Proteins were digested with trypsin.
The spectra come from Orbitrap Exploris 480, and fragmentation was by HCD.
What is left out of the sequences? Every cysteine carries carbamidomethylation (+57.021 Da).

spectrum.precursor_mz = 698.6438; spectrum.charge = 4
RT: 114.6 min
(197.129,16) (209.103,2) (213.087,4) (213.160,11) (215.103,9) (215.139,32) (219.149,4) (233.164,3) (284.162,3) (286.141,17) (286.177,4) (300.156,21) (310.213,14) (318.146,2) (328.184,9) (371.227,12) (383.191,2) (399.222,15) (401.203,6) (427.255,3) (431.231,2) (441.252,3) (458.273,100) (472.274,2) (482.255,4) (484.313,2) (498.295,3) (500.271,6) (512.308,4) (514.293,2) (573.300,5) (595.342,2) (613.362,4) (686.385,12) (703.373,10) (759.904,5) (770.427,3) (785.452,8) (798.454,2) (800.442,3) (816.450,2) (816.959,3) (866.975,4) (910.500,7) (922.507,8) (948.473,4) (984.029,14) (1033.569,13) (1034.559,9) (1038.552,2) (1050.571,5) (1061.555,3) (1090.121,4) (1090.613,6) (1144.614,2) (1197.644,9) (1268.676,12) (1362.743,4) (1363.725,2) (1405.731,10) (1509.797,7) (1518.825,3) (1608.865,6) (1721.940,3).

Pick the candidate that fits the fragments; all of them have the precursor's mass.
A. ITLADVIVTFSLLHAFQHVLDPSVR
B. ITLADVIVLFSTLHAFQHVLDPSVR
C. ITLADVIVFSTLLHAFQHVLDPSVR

C - ITLADVIVFSTLLHAFQHVLDPSVR. Tally of matched b and y ions: 19 for A, 18 for B and 21 for C.

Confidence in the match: 99%
Ions assigned: 458.273 is y4; 573.300 is y5; 686.385 is y6; 785.452 is y7; 922.507 is y8; 1050.571 is y9; 1197.644 is y10; 1268.676 is y11; 1405.731 is y12; 703.373 is y12 2+; 1518.825 is y13; 759.904 is y13 2+; 816.450 is y14 2+; 866.975 is y15 2+; 910.500 is y16 2+; 984.029 is y17 2+; 1033.569 is y18 2+; 1090.121 is y19 2+; 215.139 is b2; 514.293 is b5; 613.362 is b6; 441.252 is y4-NH3; 197.129 is b2-H2O; 310.213 is b3-H2O; 595.342 is b6-H2O; 209.103 is int HA; 213.087 is int DP; 213.160 is int VI; 215.103 is int DV; 284.162 is int PSV; 286.141 is int ADV; 286.177 is int TLA; 300.156 is int LAD; 328.184 is int DVI; 399.222 is int LADV; 401.203 is int TLAD; 427.255 is int DVIV; 816.959 is y14 2+ iso1